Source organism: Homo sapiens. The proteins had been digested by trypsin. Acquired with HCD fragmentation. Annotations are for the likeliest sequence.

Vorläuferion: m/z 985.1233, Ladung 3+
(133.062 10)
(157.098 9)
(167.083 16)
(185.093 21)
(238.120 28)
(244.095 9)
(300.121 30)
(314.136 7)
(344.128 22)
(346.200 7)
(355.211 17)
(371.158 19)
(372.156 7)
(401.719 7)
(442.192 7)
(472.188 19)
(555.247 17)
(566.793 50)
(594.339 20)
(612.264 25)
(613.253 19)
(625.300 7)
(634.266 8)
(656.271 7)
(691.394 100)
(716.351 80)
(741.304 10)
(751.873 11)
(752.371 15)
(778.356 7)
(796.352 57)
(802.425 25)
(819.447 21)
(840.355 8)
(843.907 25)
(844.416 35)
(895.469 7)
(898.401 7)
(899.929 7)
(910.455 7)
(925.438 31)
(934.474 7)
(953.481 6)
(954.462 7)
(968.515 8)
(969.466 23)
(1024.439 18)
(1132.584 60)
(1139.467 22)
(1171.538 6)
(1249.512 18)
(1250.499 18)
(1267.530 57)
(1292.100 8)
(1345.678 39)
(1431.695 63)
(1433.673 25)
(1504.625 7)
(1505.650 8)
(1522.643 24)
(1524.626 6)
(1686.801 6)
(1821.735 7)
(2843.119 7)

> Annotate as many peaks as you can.
355.211 -> y3, 594.339 -> y6, 691.394 -> y7, 346.200 -> y7^2, 819.447 -> y8, 934.474 -> y9, 1132.584 -> y11, 566.793 -> y11^2, 1431.695 -> y14, 716.351 -> y14^2, 751.873 -> y15^2, 1686.801 -> y17, 843.907 -> y17^2, 1171.538 -> y23^2, 1292.100 -> y26^2, 1433.673 -> y29^2, 185.093 -> b2, 371.158 -> b4, 612.264 -> b7, 796.352 -> b9, 1024.439 -> b11, 1139.467 -> b12, 1267.530 -> b13, 1522.643 -> b16, 1821.735 -> b19, 802.425 -> y8-NH3, 401.719 -> y8-NH3^2, 167.083 -> b2-H2O, 1249.512 -> b13-H2O, 1250.499 -> b13-NH3, 1504.625 -> b16-H2O, 1505.650 -> b16-NH3, 157.098 -> a2, 244.095 -> DQ internal, 300.121 -> PSD internal, 314.136 -> DPT internal, 344.128 -> PMD internal, 442.192 -> PTDQ internal, 472.188 -> PMDQ internal, 555.247 -> PSAPSD internal, 613.253 -> PSDPTD internal, 656.271 -> PSPMDQ internal, 752.371 -> y15^2 isotope, 844.416 -> y17^2 isotope

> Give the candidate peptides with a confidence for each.
SPGEGPSPSPMDQPSAPSDPTDQPPAAHAK 99%

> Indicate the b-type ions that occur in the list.
b2, b4, b7, b9, b11, b12, b13, b16 and b19.

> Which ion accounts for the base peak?
mz=691.394; ion=y7; description=the last 7 residues (PPAAHAK), charge 1+

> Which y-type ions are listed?
y3, y6, y7, y8, y9, y11, y14, y15, y17, y23, y26 and y29.